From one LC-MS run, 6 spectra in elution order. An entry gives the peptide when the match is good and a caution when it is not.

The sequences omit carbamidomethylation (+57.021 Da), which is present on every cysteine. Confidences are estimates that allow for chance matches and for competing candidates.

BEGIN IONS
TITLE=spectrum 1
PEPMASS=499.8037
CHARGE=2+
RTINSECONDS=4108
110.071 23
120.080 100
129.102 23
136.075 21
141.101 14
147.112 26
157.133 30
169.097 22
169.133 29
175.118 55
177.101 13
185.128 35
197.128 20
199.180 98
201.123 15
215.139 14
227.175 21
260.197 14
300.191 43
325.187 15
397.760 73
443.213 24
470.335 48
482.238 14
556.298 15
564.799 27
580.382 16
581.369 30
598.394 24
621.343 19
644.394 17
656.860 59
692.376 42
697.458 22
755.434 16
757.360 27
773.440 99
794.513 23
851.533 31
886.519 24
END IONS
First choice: FGPVQPILK
Certainty: firm
Molecular formula: C49H79N11O11; Precursor mass error: -3.2 ppm; Explained intensity: 34%; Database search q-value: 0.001; Termini: one end was not made by the enzyme
Peak labels:
120.080	immonium F
129.102	y1-H2O
147.112	y1
177.101	a2
260.197	y2
325.187	internal PVQ
397.760	y7 2+
470.335	y4
581.369	y5-NH3
598.394	y5
697.458	y6
794.513	y7
851.533	y8

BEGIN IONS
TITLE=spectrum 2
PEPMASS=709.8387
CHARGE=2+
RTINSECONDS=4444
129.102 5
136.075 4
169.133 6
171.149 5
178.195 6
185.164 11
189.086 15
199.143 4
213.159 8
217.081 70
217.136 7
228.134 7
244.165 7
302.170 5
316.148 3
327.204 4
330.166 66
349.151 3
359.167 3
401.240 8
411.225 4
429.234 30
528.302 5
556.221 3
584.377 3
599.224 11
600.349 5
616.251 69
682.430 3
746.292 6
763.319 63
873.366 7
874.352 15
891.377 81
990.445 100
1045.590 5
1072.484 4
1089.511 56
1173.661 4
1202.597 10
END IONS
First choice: SEIVVQFPCSD[-18.0106]R
Certainty: fair
Other possibilities: SEIVVQFPCS[-18.0106]DR (speculative)
The fragments leave the site open.
Peak labels (best match):
171.149	internal VV-CO
185.164	internal IV-CO
189.086	a2
199.143	internal VV
213.159	internal IV
217.081	b2
228.134	internal VQ
302.170	a3
327.204	internal VVQ
330.166	b3
359.167	y3
401.240	a4
411.225	b4-H2O
429.234	b4
528.302	b5
599.224	y5-NH3
616.251	y5
746.292	y6-NH3
763.319	y6
873.366	y7-H2O
874.352	y7-NH3
891.377	y7
990.445	y8
1072.484	y9-NH3
1089.511	y9
1202.597	y10

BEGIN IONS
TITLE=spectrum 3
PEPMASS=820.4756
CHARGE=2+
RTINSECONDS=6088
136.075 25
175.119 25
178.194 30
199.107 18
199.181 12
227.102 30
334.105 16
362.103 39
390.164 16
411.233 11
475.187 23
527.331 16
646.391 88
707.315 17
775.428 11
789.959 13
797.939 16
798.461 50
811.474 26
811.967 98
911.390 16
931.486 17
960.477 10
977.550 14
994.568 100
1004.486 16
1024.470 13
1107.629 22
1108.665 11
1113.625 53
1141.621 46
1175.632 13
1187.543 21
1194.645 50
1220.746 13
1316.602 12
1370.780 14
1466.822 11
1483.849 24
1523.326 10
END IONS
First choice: RLTGVPAALDLITSGR
Certainty: good
Molecular formula: C71H126N22O22; Precursor mass error: -3.1 ppm; Explained intensity: 46%; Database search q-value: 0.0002; Termini: one end was not made by the enzyme
Peak labels:
175.119	y1
411.233	b4-NH3
527.331	b5
646.391	y6
811.474	precursor-H2O 2+
811.967	precursor-NH3 2+
977.550	b10-NH3
994.568	b10
1113.625	y11
1220.746	b12
1370.780	y14
1466.822	y15-NH3
1483.849	y15

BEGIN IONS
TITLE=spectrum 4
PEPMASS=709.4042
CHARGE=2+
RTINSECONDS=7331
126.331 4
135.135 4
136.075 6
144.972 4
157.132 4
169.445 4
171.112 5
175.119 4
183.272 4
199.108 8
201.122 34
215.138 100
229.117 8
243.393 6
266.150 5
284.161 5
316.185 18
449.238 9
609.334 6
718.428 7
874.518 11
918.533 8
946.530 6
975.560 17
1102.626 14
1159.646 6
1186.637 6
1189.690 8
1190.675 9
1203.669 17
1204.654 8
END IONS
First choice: DLGPTLLVHGVTPV
Certainty: good
Molecular formula: C65H108N16O19; Precursor mass error: -2.7 ppm; Explained intensity: 66%; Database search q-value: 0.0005; Termini: one end was not made by the enzyme
Peak labels:
171.112	internal LG
199.108	internal PT
201.122	a2
215.138	y2
229.117	b2
316.185	y3
609.334	y6
918.533	a9
946.530	b9
1102.626	b11
1189.690	y12
1203.669	b12

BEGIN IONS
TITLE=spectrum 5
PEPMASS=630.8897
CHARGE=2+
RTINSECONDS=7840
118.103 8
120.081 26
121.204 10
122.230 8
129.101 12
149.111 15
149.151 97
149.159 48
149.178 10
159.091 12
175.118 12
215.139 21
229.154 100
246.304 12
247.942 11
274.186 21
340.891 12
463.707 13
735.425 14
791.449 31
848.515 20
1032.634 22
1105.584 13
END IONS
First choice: KIPPPMAIIAPL
Certainty: fair
Peak labels:
229.154	y2
735.425	b7
848.515	b8
1032.634	b10

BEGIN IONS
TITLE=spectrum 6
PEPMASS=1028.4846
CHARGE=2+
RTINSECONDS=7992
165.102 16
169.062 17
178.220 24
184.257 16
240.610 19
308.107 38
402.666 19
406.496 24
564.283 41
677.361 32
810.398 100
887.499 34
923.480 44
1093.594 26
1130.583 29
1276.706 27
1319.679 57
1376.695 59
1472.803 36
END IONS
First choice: FCSGDLGPEGILPDTHLLD
Certainty: good
Molecular formula: C90H138N22O31S; Precursor mass error: -3.5 ppm; Explained intensity: 54%; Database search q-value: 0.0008; Termini: one end was not made by the enzyme
Peak labels:
308.107	b2
677.361	internal PDTHLL
810.398	y7
923.480	y8
1093.594	y10
1319.679	y12
1376.695	y13

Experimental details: The sample material stems from Homo sapiens. Sample details: material: retinal pigment epithelium, organelle-enriched fraction; clinical group: early AMD (Minnesota Grading System stage 2). Proteins were subjected to digestion with trypsin. Spectra were acquired on Orbitrap Fusion Lumos.